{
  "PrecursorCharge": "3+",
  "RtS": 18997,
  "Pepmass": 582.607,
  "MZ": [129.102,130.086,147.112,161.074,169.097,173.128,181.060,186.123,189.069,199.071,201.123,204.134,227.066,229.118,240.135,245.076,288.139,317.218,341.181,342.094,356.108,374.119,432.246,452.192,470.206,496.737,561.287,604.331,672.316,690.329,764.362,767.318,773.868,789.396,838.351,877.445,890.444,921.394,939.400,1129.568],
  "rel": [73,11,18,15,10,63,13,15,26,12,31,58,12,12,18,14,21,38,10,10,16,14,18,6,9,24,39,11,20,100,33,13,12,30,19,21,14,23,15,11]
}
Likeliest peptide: EDDEKPAATVEEDIGK
Estimated confidence: near certain, 99%
Mods: none
Formula: C72H116N18O32
Theoretical neutral mass: 1744.8003 Da
Intensity explained: 77%
Backbone bonds with an ion: 10 of 15
Source protein: Histidine kinase/HSP90-like ATPase domain-containing protein (TRIADDRAFT_64388, B3SC78)
Precursor neutral mass: 1744.799 Da
Termini: one end was not made by the enzyme
Fragment assignments:
y6	690.329
y1-H2O	129.102
internal TV-CO	173.128
y2	204.134
y5	561.287
y3	317.218
internal TV	201.123
y7	789.396
y6-H2O	672.316
b8-H2O	838.351
y1	147.112
internal PAA	240.135
y4	432.246
internal EED-H2O	356.108
b9-H2O	939.400
y2-H2O	186.123
b2	245.076
internal EED	374.119
y8	890.444
b7-H2O	767.318
internal VE	229.118
b2-H2O	227.066
y11	1129.568
y1-NH3	130.086
internal PAAT	341.181
b3-H2O	342.094
internal PA	169.097
b9-H2O++	470.206

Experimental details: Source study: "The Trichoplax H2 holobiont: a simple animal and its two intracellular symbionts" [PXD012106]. Sample from Trichoplax sp. H2. Experimental condition: material: whole animals. The sample was digested using trypsin. Fragmentation was carried out by HCD, with Q Exactive as the instrument.